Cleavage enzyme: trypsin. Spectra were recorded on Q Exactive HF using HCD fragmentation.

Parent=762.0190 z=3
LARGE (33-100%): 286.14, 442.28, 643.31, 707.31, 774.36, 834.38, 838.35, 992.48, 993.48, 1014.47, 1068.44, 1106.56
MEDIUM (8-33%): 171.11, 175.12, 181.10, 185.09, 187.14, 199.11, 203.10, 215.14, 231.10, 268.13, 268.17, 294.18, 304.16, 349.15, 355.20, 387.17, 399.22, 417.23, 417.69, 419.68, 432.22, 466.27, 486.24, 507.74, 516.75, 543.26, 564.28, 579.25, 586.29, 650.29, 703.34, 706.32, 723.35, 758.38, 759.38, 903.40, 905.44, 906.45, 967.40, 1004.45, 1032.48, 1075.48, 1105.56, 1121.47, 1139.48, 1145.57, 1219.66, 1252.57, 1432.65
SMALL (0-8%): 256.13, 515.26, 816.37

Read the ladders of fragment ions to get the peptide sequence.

The neutral mass of the precursor (m/z 762.0190, 3+) is 2283.035 Da.

Start at 19.018 (water plus a proton) and follow the y series from the C-terminus:
y1 175.12: +156.10 = R
y3 432.22: +257.10 = a gap consistent with A + W, or E + Q
y4 579.25: +147.03 = M(+15.99)
y5 650.29: +71.04 = A
y6 707.31: +57.02 = G
y7 838.35: +131.04 = M
y8 967.40: +129.05 = E
y9 1068.44: +101.04 = T
y10 1139.48: +71.04 = A
y11 1252.57: +113.09 = L/I
Delta mass, final y ion to intact peptide (MH+): 1031.47 = an unread stretch

b series | from N-terminus | start H+ (1.007):
b? 387.17: +386.16 = an unread stretch
b? 486.24: +99.07 = V
b? 543.26: +57.02 = G
b? 706.32: +163.06 = Y
b? 834.38: +128.06 = Q
b? 1032.48: +198.10 = a gap consistent with P + T
b? 1145.57: +113.09 = L/I

What the steps support is [386.16]VGYQ[198.10]LATEMGAM[+15.9949][257.10]R; they leave the rest open. Each L may be isoleucine.

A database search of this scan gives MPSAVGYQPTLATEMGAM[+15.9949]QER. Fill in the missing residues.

MPSA weighs 386.162, for the gap of 386.16.
PT weighs 198.100, for the gap of 198.10.
QE weighs 257.101, for the gap of 257.10.
Its calculated mass is 2283.033 Da, and the precursor gives 2283.035.

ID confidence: 0.98
Ion assignments:
- 171.11: internal AV
- 175.12: y1
- 181.10: internal PT-H2O
- 185.09: internal PS
- 187.14: internal TL-CO
- 199.11: internal PT
- 215.14: internal TL
- 231.10: internal TE
- 256.13: internal PSA
- 349.15: internal GYQ
- 355.20: internal PSAV
- 387.17: b4
- 419.68: y7++
- 432.22: y3
- 486.24: b5
- 515.26: y4-CH4SO
- 543.26: b6
- 579.25: y4
- 586.29: y5-CH4SO
- 643.31: y6-CH4SO
- 650.29: y5
- 706.32: b7
- 707.31: y6
- 774.36: y7-CH4SO
- 816.37: b8-H2O
- 834.38: b8
- 838.35: y7
- 903.40: y8-CH4SO
- 967.40: y8
- 1004.45: y9-CH4SO
- 1014.47: b10-H2O
- 1032.48: b10
- 1068.44: y9
- 1075.48: y10-CH4SO
- 1121.47: y10-H2O
- 1139.48: y10
- 1145.57: b11
- 1252.57: y11
- 1432.65: y13-H2O
Probably mixed in: TTTIISFSNDPVAR, 2+, precursor 761.40. Ions: b2 203.10, b4 417.23, y4 442.28, y7 758.38, y8 905.44, y9 992.48, y10 1105.56